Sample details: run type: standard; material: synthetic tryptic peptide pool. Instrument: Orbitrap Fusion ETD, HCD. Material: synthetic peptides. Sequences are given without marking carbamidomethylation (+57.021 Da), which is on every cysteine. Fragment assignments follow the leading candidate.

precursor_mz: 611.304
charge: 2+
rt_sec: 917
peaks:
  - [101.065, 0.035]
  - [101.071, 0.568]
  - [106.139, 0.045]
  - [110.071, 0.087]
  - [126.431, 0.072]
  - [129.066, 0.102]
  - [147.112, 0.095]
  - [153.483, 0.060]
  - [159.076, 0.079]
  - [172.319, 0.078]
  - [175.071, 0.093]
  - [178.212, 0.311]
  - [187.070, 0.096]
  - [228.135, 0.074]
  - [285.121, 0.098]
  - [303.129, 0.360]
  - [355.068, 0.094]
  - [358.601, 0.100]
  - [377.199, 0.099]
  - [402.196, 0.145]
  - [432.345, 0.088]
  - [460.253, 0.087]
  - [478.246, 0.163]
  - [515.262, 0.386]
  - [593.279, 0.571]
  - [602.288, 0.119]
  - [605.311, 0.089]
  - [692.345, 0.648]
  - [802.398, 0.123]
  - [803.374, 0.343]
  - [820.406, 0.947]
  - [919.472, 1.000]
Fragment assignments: y1 at 147.112 | y3 at 377.199 | y4 at 478.246 | y5 at 593.279 | y6 at 692.345 | y7 at 820.406 | y8 at 919.472 | b2 at 175.071 | b3 at 303.129 | b4 at 402.196 | y7-H2O at 802.398 | y7-NH3 at 803.374 | y9-H2O(2+) at 515.262 | b3-H2O at 285.121 | precursor-H2O(2+) at 602.288 | internal QV at 228.135 | Q immonium at 101.071
Possible sequences:
* SSQVQVDTTEK - firm, 99%
Elemental formula: C49H84N14O22 | Calculated monoisotopic mass: 1220.5885 Da | Matched intensity: 80% | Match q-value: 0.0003